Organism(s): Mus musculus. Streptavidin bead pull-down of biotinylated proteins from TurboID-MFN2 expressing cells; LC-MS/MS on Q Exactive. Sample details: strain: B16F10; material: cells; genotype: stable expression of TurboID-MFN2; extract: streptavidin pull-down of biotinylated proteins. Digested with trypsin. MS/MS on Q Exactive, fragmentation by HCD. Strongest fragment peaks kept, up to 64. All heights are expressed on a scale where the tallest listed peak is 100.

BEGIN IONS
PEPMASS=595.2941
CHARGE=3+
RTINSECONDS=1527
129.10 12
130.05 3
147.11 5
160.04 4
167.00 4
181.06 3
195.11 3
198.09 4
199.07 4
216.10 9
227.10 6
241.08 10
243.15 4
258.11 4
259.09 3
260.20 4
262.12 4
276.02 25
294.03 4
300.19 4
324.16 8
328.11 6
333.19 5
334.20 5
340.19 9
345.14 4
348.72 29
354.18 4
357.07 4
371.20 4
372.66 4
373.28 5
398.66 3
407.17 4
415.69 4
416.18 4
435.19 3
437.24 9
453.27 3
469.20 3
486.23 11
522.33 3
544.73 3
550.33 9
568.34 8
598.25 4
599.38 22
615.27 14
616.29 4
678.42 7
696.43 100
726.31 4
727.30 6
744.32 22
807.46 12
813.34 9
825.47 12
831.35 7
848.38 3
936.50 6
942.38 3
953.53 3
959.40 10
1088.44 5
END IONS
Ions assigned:
- 696.43: y6
- 348.72: y6++
- 744.32: b6
- 599.38: y5
- 615.27: b5
- 129.10: y1-H2O
- 807.46: y7-H2O
- 825.47: y7
- 486.23: b4
- 959.40: b8
- 241.08: int. EE-H2O
- 550.33: int. PPELL
- 437.24: int. PPEL
- 216.10: int. SQ
- 340.19: int. PEL
- 813.34: b7-H2O
- 324.16: int. EPP
- 678.42: y6-H2O
- 831.35: b7
- 936.50: y8-NH3
- 727.30: b6-NH3
- 227.10: int. EP
- 147.11: y1
- 1088.44: b9
- 373.28: y3
- 354.18: b3-NH3
- 416.18: b7++
- 598.25: b5-NH3
- 198.09: int. SQ-H2O
- 372.66: b6++
- 371.20: b3
- 407.17: b7-H2O++
- 260.20: y2
- 345.14: int. ESQ
- 726.31: b6-H2O
- 258.11: int. QE
- 243.15: b2
- 300.19: y5++
- 195.11: int. PP
- 469.20: b4-NH3
- 953.53: y8
- 942.38: b8-NH3
- 453.27: int. PELL
- 544.73: b9++
- 259.09: int. EE
Top candidate: KNQDEESQEPPELLK, probability 99%
Modified residues: none; Formula: C75H122N20O30; Mass error: -1.7 ppm; Explained intensity: 81%; Cleavages seen: 12 of 14; Protein match: ATP-binding cassette sub-family F member 1 (Abcf1, Q6P542); Protein positions: 581-595; Observed mass: 1782.860 Da; Order taken from the database: K1-N2, P11-E12